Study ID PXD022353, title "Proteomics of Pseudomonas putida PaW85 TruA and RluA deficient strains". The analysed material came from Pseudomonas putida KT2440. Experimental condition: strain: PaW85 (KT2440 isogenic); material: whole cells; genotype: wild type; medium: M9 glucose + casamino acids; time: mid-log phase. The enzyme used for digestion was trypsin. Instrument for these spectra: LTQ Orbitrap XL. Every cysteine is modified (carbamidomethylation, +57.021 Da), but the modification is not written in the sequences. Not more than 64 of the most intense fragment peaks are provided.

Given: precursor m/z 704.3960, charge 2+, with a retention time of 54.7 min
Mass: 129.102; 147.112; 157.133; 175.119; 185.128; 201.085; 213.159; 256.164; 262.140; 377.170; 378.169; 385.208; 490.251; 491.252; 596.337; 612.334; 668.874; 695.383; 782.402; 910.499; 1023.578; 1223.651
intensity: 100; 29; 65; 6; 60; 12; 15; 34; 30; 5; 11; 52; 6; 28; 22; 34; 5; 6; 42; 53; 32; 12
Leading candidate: ALAEIKADGTYKK (confidence 0.99)
PTMs: none | Formula: C63H106N16O20 | Precursor error: +0.4 ppm | Share of listed intensity explained: 85%
Explained peaks: 129.10 is y1-H2O, 147.11 is y1, 157.13 is a2, 185.13 is b2, 201.09 is internal-AE, 256.16 is b3, 385.21 is b4, 596.34 is y5, 612.33 is y11^2+, 668.87 is y12^2+, 695.38 is precursor-H2O^2+, 782.40 is y7, 910.50 is y8, 1023.58 is y9, 1223.65 is y11